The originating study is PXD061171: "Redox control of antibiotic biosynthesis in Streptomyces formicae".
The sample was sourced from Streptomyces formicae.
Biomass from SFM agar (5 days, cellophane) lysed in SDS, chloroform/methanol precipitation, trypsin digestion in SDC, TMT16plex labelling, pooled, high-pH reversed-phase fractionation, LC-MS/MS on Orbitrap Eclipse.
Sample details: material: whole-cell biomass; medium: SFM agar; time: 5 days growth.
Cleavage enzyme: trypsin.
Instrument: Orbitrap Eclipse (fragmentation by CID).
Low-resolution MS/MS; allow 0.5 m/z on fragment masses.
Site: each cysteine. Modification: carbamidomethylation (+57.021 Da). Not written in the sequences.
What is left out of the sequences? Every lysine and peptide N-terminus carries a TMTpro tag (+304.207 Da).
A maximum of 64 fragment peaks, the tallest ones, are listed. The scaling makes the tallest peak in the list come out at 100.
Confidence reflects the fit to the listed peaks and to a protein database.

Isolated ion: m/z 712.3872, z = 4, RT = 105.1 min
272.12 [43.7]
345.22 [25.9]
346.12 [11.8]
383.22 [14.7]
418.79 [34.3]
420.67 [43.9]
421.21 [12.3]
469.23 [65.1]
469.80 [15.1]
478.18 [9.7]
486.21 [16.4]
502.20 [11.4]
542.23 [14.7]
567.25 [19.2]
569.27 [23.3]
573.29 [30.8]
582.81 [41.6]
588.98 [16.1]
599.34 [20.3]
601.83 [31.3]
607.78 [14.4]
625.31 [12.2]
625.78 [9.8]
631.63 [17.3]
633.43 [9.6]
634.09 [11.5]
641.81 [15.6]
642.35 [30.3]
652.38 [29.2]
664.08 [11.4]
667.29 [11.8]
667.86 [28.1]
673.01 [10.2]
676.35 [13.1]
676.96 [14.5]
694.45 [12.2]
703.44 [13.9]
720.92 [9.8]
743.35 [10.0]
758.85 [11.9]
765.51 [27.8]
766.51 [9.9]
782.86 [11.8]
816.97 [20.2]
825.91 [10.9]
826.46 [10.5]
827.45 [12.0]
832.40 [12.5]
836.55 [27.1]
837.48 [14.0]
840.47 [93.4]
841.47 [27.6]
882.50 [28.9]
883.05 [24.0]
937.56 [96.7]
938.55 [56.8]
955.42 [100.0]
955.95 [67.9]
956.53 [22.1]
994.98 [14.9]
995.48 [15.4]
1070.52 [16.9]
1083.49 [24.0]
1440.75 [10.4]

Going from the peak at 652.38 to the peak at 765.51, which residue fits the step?
Peak-to-peak difference 113.13; matches leucine or isoleucine (L/I), residue mass 113.08.

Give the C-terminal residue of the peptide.
Arginine, i.e. R.

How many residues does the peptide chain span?
The peptide has 25 residues.

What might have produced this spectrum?
FSLIATPFTSAPLIGADPGLADDPR 0.99

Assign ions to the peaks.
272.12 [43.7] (y2)
345.22 [25.9] (?)
346.12 [11.8] (?)
383.22 [14.7] (?)
418.79 [34.3] (b5(2+))
420.67 [43.9] (y8(2+))
421.21 [12.3] (?)
469.23 [65.1] (?)
469.80 [15.1] (?)
478.18 [9.7] (?)
486.21 [16.4] (?)
502.20 [11.4] (y4)
542.23 [14.7] (y11(2+))
567.25 [19.2] (?)
569.27 [23.3] (?)
573.29 [30.8] (y5)
582.81 [41.6] (?)
588.98 [16.1] (?)
599.34 [20.3] (?)
601.83 [31.3] (?)
607.78 [14.4] (?)
625.31 [12.2] (?)
625.78 [9.8] (?)
631.63 [17.3] (?)
633.43 [9.6] (?)
634.09 [11.5] (?)
641.81 [15.6] (?)
642.35 [30.3] (?)
652.38 [29.2] (b3)
664.08 [11.4] (?)
667.29 [11.8] (?)
667.86 [28.1] (?)
673.01 [10.2] (?)
676.35 [13.1] (?)
676.96 [14.5] (?)
694.45 [12.2] (?)
703.44 [13.9] (?)
720.92 [9.8] (?)
743.35 [10.0] (y7)
758.85 [11.9] (?)
765.51 [27.8] (b4)
766.51 [9.9] (b4 M+1)
782.86 [11.8] (y16(2+))
816.97 [20.2] (b13-H2O(2+))
825.91 [10.9] (b13(2+))
826.46 [10.5] (?)
827.45 [12.0] (?)
832.40 [12.5] (?)
836.55 [27.1] (b5)
837.48 [14.0] (b5 M+1)
840.47 [93.4] (y8)
841.47 [27.6] (y8 M+1)
882.50 [28.9] (b14(2+))
883.05 [24.0] (?)
937.56 [96.7] (b6)
938.55 [56.8] (b6 M+1)
955.42 [100.0] (y9)
955.95 [67.9] (y19(2+))
956.53 [22.1] (?)
994.98 [14.9] (?)
995.48 [15.4] (?)
1070.52 [16.9] (?)
1083.49 [24.0] (y11)
1440.75 [10.4] (b11)